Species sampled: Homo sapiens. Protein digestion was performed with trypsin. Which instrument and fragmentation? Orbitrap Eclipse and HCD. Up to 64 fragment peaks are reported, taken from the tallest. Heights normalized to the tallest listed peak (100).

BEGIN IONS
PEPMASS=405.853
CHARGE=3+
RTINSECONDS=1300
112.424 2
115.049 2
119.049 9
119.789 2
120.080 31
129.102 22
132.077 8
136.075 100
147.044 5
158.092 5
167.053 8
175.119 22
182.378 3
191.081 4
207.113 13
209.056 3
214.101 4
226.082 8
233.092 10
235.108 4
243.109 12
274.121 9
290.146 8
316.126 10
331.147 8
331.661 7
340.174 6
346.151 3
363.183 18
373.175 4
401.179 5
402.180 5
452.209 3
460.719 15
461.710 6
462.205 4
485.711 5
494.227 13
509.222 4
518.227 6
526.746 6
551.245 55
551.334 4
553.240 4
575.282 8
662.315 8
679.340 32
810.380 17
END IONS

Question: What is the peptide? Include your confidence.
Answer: YNQMKGMGMR 99%

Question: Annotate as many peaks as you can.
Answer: 136.075 (imm. Y), 551.245 (y5), 679.340 (y6), 175.119 (y1), 363.183 (y3), 810.380 (y7), 494.227 (y4), 243.109 (internal NQ), 662.315 (y6-17), 331.661 (y6-17^2), 518.227 (y9-17^2), 526.746 (y9^2), 340.174 (y6^2), 158.092 (y1-17)

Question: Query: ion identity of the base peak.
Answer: m/z 136.075 represents imm. Y, namely the immonium ion of tyrosine.

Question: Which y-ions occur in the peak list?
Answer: y1, y3, y4, y5, y6, y7 and y9.

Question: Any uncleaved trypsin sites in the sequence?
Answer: It contains 1, located after K5.

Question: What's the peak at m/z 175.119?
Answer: For m/z 175.119, the assignment is y1: the last residue (R), charge 1+.